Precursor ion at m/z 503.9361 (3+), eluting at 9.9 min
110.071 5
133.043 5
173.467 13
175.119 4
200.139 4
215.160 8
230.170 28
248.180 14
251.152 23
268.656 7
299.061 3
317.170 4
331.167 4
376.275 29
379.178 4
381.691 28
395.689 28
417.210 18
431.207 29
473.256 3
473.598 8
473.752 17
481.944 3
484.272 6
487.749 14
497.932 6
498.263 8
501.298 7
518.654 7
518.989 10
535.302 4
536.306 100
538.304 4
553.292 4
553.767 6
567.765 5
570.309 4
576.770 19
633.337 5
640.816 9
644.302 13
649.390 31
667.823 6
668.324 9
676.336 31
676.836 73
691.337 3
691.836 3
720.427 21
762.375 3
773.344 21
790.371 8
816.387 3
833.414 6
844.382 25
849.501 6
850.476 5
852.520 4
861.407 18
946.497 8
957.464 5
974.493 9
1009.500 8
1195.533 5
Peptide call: (+229.16)-RDC(+57.02)EAIC(+57.02)K(+229.16)
Confidence in the match: secure
Calculated monoisotopic mass: 1508.7845 Da | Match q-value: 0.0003 | Residues whose order the peaks leave open: R1-D2
Peaks accounted for:
110.071 5 none
133.043 5 Imm-C(cam)
173.467 13 none
175.119 4 none
200.139 4 none
215.160 8 none
230.170 28 cleaved tag
248.180 14 none
251.152 23 b2++
268.656 7 y2++
299.061 3 none
317.170 4 none
331.167 4 b3++
376.275 29 y1+
379.178 4 none
381.691 28 none
395.689 28 b4++
417.210 18 none
431.207 29 b5++
473.256 3 none
473.598 8 none
473.752 17 none
481.944 3 none
484.272 6 b2-NH3+
487.749 14 b6++
497.932 6 precursor-H2O+++
498.263 8 precursor-NH3+++
501.298 7 b2+
518.654 7 none
518.989 10 none
535.302 4 none
536.306 100 y2+
538.304 4 none
553.292 4 none
553.767 6 y7-H2O++
567.765 5 b7++
570.309 4 none
576.770 19 none
633.337 5 a3+
640.816 9 none
644.302 13 b3-NH3+
649.390 31 y3+
667.823 6 none
668.324 9 none
676.336 31 none
676.836 73 none
691.337 3 none
691.836 3 none
720.427 21 y4+
762.375 3 a4+
773.344 21 b4-NH3+
790.371 8 b4+
816.387 3 none
833.414 6 a5+
844.382 25 b5-NH3+
849.501 6 none
850.476 5 none
852.520 4 none
861.407 18 b5+
946.497 8 a6+
957.464 5 b6-NH3+
974.493 9 b6+
1009.500 8 y6+
1195.533 5 none

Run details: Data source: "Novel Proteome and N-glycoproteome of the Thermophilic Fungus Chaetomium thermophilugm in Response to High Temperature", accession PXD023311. Species: Thermochaetoides thermophila. Experimental condition: strain: CGMCC 3.17990; material: mycelium; medium: CCM medium; time: 3 days growth; temperature: 30, 50 and 55 °C mixed in one TMT set; fraction: 13. Enzymatic digestion was performed using trypsin. Instrument: Q Exactive Plus, HCD.